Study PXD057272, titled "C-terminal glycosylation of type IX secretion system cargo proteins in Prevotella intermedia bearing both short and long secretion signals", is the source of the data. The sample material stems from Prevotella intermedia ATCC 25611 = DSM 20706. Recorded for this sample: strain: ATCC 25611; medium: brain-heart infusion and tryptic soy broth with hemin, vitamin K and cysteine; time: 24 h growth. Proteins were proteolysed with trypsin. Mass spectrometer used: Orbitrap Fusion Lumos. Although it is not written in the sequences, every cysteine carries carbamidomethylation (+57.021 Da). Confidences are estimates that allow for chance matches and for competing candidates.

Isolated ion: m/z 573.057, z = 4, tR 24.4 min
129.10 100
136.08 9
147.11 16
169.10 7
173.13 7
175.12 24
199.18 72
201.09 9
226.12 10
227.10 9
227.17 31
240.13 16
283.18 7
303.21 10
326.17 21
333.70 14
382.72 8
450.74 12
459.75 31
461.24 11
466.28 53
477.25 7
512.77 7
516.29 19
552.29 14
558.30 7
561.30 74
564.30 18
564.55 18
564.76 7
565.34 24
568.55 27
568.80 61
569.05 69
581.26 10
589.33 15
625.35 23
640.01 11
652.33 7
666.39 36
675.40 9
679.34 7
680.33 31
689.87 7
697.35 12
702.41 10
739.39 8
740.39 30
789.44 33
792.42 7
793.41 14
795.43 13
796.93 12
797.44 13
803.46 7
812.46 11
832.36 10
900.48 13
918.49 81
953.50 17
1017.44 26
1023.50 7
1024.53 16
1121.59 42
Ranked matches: {"QDKPEVITEKPAGTETVYKR": "high"}
Modified residues: none | Formula: C100H165N27O34 | Calculated mass: 2288.2012 Da | Matched intensity: 54% | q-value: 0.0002 | Peptide ends: one end was not made by the enzyme
Ion assignments:
129.10 100 ?
136.08 9 imm Y
147.11 16 ?
169.10 7 internal-PA
173.13 7 ?
175.12 24 y1+
199.18 72 ?
201.09 9 ?
226.12 10 b4-H2O++
227.10 9 internal-PE
227.17 31 ?
240.13 16 ?
283.18 7 y4++
303.21 10 y2+
326.17 21 internal-PEV
333.70 14 y5++
382.72 8 ?
450.74 12 ?
459.75 31 ?
461.24 11 ?
466.28 53 y3+
477.25 7 y8++
512.77 7 y9++
516.29 19 ?
552.29 14 y10-H2O++
558.30 7 ?
561.30 74 y10++
564.30 18 ?
564.55 18 ?
564.76 7 ?
565.34 24 y4+
568.55 27 parent-H2O++++
568.80 61 parent-NH3++++
569.05 69 parent-NH3++++ isotope
581.26 10 b5-NH3+
589.33 15 ?
625.35 23 y11++
640.01 11 y17+++
652.33 7 ?
666.39 36 y5+
675.40 9 ?
679.34 7 b6-H2O+
680.33 31 b6-NH3+
689.87 7 y12++
697.35 12 b6+
702.41 10 ?
739.39 8 ?
740.39 30 y13++
789.44 33 ?
792.42 7 b7-H2O+
793.41 14 b7-NH3+
795.43 13 y6+
796.93 12 y14++
797.44 13 y14++ isotope
803.46 7 ?
812.46 11 ?
832.36 10 ?
900.48 13 ?
918.49 81 ?
953.50 17 y8+
1017.44 26 ?
1023.50 7 b9-NH3+
1024.53 16 ?
1121.59 42 y10+